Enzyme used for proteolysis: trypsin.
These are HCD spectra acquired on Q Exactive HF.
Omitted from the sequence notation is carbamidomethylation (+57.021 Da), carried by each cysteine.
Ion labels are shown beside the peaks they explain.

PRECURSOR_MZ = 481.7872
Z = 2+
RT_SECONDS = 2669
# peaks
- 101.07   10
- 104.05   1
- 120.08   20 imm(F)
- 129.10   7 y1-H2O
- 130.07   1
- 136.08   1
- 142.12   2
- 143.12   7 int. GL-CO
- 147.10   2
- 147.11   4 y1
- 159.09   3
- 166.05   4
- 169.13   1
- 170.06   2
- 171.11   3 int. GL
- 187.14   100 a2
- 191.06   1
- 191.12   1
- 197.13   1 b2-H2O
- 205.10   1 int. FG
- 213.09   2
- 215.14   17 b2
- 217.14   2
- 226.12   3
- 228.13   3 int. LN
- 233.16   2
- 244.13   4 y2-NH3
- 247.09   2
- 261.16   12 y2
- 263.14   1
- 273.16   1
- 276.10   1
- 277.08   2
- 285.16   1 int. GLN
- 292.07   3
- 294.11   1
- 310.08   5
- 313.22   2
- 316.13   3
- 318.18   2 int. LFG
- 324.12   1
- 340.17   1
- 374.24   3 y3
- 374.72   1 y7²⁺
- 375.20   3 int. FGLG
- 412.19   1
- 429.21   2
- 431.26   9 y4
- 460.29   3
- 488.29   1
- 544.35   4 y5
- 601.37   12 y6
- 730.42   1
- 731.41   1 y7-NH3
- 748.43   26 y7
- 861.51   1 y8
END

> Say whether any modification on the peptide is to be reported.
No, none.

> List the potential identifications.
{"TLFGLGLNK": "99%"}

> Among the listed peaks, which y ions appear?
y1, y2, y3, y4, y5, y6, y7 and y8.

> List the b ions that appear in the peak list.
b2.

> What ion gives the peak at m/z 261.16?
m/z 261.16 represents y2, namely the last 2 residues (NK), charge 1+.

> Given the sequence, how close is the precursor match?
Computed m/z 481.7871, giving +0.2 ppm error.